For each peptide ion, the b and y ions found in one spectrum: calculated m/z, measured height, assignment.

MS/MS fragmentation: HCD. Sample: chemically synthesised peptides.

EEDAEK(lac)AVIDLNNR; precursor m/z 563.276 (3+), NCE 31
	175.119 = 54 = y1
	259.092 = 9 = b2
	289.162 = 8 = y2
	372.704 = 10 = y6++
	374.119 = 2 = b3
	387.661 = 13 = b6++
	403.205 = 30 = y3
	423.180 = 9 = b7++
	516.289 = 54 = y4
	574.199 = 4 = b5
	622.336 = 10 = y10++
	631.316 = 100 = y5
	643.312 = 2 = b11++
	744.400 = 97 = y6
	774.315 = 7 = b6
	843.468 = 22 = y7
	845.352 = 25 = b7
	914.505 = 10 = y8
	944.421 = 2 = b8
	1057.505 = 2 = b9

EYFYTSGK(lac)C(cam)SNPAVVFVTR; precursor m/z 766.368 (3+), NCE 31
	175.119 = 40 = y1
	276.167 = 20 = y2
	293.113 = 51 = b2
	360.724 = 3 = y6++
	375.235 = 19 = y3
	440.182 = 57 = b3
	444.769 = 31 = y8++
	522.303 = 84 = y4
	621.372 = 79 = y5
	704.293 = 6 = b5
	720.440 = 77 = y6
	753.814 = 1 = b12++
	753.890 = 2 = y13++
	791.325 = 17 = b6
	791.477 = 26 = y7
	888.530 = 100 = y8
	1002.573 = 10 = y9
	1002.996 = 4 = y17++
	1084.528 = 5 = y18++
	1089.605 = 22 = y10
	1506.773 = 5 = y13

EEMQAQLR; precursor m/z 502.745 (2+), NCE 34
	175.119 = 32 = y1
	259.092 = 24 = b2
	288.203 = 25 = y2
	308.182 = 1 = y5++
	373.703 = 2 = y6++
	390.133 = 1 = b3
	416.262 = 28 = y3
	487.299 = 100 = y4
	518.192 = 1 = b4
	589.229 = 1 = b5
	615.357 = 72 = y5
	746.398 = 68 = y6
	875.440 = 6 = y7

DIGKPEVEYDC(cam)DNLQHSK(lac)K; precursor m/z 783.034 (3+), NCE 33
	147.113 = 100 = y1
	229.118 = 48 = b2
	286.140 = 27 = b3
	347.229 = 30 = y2
	434.261 = 74 = y3
	463.756 = 20 = y7++
	571.320 = 75 = y4
	699.378 = 49 = y5
	739.398 = 27 = b7
	812.462 = 20 = y6
	926.505 = 29 = y7
	1041.532 = 31 = y8
	1059.992 = 39 = y17++

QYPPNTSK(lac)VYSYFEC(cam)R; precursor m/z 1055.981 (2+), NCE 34
	175.119 = 100 = y1
	292.129 = 52 = b2
	389.182 = 53 = b3
	861.893 = 12 = y13++

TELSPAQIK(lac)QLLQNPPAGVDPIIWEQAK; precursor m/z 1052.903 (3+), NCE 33
	147.113 = 15 = y1
	218.150 = 18 = y2
	231.098 = 68 = b2
	344.182 = 20 = b3
	346.208 = 17 = y3
	431.214 = 16 = b4
	475.251 = 22 = y4
	520.785 = 4 = b9++
	528.266 = 2 = b5
	584.814 = 2 = b10++
	599.304 = 4 = b6
	641.356 = 2 = b11++
	661.330 = 53 = y5
	712.383 = 11 = y13++
	727.362 = 13 = b7
	760.909 = 80 = y14++
	761.927 = 42 = b13++
	774.414 = 30 = y6
	840.446 = 20 = b8
	984.551 = 100 = y8
	1040.562 = 10 = b9
	1099.578 = 25 = y9
	1168.621 = 12 = b10
	1198.647 = 7 = y10
	1255.668 = 17 = y11
	1281.705 = 11 = b11
	1326.705 = 10 = y12
	1394.789 = 2 = b12
	1423.758 = 35 = y13
	1520.811 = 52 = y14
	1522.848 = 25 = b13
	1634.854 = 4 = y15
	1636.891 = 3 = b14

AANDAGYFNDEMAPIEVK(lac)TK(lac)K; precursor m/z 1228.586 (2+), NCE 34
	143.081 = 4 = b2
	147.113 = 3 = y1
	257.124 = 6 = b3
	347.229 = 22 = y2
	372.151 = 18 = b4
	443.188 = 5 = b5
	448.277 = 35 = y3
	500.210 = 4 = b6
	648.393 = 53 = y4
	663.273 = 5 = b7
	747.461 = 27 = y5
	876.504 = 26 = y6
	989.588 = 6 = y7
	1086.641 = 100 = y8
	1157.678 = 36 = y9
	1288.718 = 15 = y10
	1417.761 = 10 = y11
	1532.788 = 11 = y12
	1646.831 = 14 = y13
	1793.899 = 10 = y14

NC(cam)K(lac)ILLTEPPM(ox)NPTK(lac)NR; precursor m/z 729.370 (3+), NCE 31
	175.119 = 19 = y1
	289.162 = 4 = y2
	344.193 = 5 = y5++
	474.732 = 1 = y7++
	489.278 = 4 = y3
	522.773 = 1 = b8++
	523.258 = 15 = y8++
	571.785 = 100 = y9++
	590.326 = 6 = y4
	619.826 = 1 = b10++
	636.306 = 1 = y10++
	687.378 = 30 = y5
	743.372 = 1 = y12++
	750.365 = 3 = b12++
	801.421 = 9 = y6
	856.456 = 1 = y14++
	948.457 = 3 = y7
	1045.510 = 13 = y8
	1142.562 = 11 = y9
	1238.645 = 1 = b10
	1271.605 = 1 = y10

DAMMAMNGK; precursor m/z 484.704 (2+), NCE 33
	147.113 = 32 = y1
	187.071 = 55 = b2
	204.134 = 23 = y2
	318.112 = 25 = b3
	318.177 = 48 = y3
	449.218 = 35 = y4
	520.255 = 100 = y5
	651.295 = 95 = y6
	782.336 = 37 = y7

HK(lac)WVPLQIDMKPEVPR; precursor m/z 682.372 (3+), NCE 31
	175.119 = 29 = y1
	186.124 = 6 = y3++
	272.172 = 30 = y2
	299.171 = 10 = y5++
	338.182 = 30 = b2
	360.695 = 11 = b5++
	371.240 = 15 = y3
	417.237 = 16 = b6++
	428.739 = 15 = y7++
	481.266 = 10 = b7++
	500.283 = 6 = y4
	524.262 = 3 = b3
	542.795 = 8 = y9++
	597.336 = 100 = y5
	606.824 = 4 = y10++
	623.330 = 71 = b4
	660.842 = 4 = b10++
	711.892 = 33 = y12++
	720.383 = 3 = b5
	725.430 = 4 = y6
	761.427 = 22 = y13++
	833.467 = 12 = b6
	856.471 = 8 = y7
	954.524 = 8 = y15++
	961.525 = 18 = b7
	971.498 = 48 = y8
	1074.609 = 3 = b8
	1084.582 = 10 = y9
	1189.636 = 13 = b9
	1212.641 = 3 = y10
	1320.677 = 4 = b10
	1325.725 = 4 = y11
	1422.777 = 9 = y12
	1545.825 = 1 = b12
	1707.925 = 3 = y14

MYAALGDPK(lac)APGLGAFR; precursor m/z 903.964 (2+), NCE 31
	175.119 = 18 = y1
	295.111 = 22 = b2
	322.187 = 10 = y2
	366.148 = 56 = b3
	393.224 = 2 = y3
	437.185 = 30 = b4
	450.246 = 5 = y4
	543.309 = 19 = y10++
	550.269 = 4 = b5
	563.330 = 2 = y5
	620.352 = 4 = y6
	685.875 = 2 = y13++
	717.404 = 55 = y7
	743.374 = 1 = b15++
	788.441 = 14 = y8
	819.371 = 1 = b8
	988.557 = 2 = y9
	1019.487 = 1 = b9
	1085.610 = 100 = y10
	1090.524 = 2 = b10
	1200.637 = 8 = y11
	1257.659 = 39 = y12
	1370.743 = 8 = y13
	1441.780 = 5 = y14
	1512.817 = 1 = y15

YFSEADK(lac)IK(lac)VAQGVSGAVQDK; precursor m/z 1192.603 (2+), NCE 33
	147.113 = 24 = y1
	262.140 = 27 = y2
	311.139 = 24 = b2
	390.198 = 47 = y3
	489.267 = 25 = y4
	617.325 = 27 = y6
	704.357 = 63 = y7
	860.447 = 44 = y9
	913.394 = 87 = b7
	1059.543 = 100 = y11
	1158.611 = 52 = y12
	1358.727 = 39 = y13

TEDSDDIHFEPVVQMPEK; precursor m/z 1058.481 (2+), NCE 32
	147.113 = 12 = y1
	231.098 = 9 = b2
	276.155 = 5 = y2
	346.124 = 8 = b3
	373.208 = 100 = y3
	504.249 = 29 = y4
	602.308 = 1 = y10++
	632.307 = 23 = y5
	663.210 = 16 = b6
	670.837 = 19 = y11++
	727.379 = 3 = y12++
	731.376 = 11 = y6
	776.294 = 4 = b7
	784.893 = 12 = y13++
	806.860 = 1 = b14++
	842.406 = 2 = y14++
	885.922 = 18 = y15++
	913.353 = 23 = b8
	927.497 = 37 = y8
	943.435 = 11 = y16++
	1056.539 = 24 = y9
	1060.422 = 41 = b9
	1189.464 = 31 = b10
	1203.608 = 32 = y10
	1286.517 = 7 = b11
	1340.667 = 24 = y11
	1385.586 = 6 = b12
	1453.751 = 3 = y12
	1484.654 = 8 = b13
	1568.778 = 2 = y13
	1612.713 = 11 = b14
	1683.805 = 2 = y14
	1743.753 = 21 = b15

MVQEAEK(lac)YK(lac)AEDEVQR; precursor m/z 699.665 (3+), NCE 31
	175.119 = 25 = y1
	231.116 = 15 = b2
	303.178 = 14 = y2
	359.175 = 11 = b3
	388.183 = 1 = y6++
	402.246 = 12 = y3
	488.217 = 9 = b4
	523.759 = 6 = y8++
	531.289 = 24 = y4
	559.254 = 11 = b5
	605.291 = 2 = y9++
	646.315 = 36 = y5
	688.297 = 14 = b6
	705.349 = 7 = y10++
	726.340 = 1 = b11++
	769.870 = 1 = y11++
	775.358 = 49 = y6
	846.395 = 100 = y7
	888.413 = 23 = b7
	897.909 = 1 = b14++
	983.474 = 1 = y15++
	1046.511 = 35 = y8
	1051.476 = 10 = b8
	1209.575 = 14 = y9
	1251.593 = 3 = b9
	1322.630 = 1 = b10
	1409.691 = 4 = y10
	1538.733 = 1 = y11
	1609.770 = 1 = y12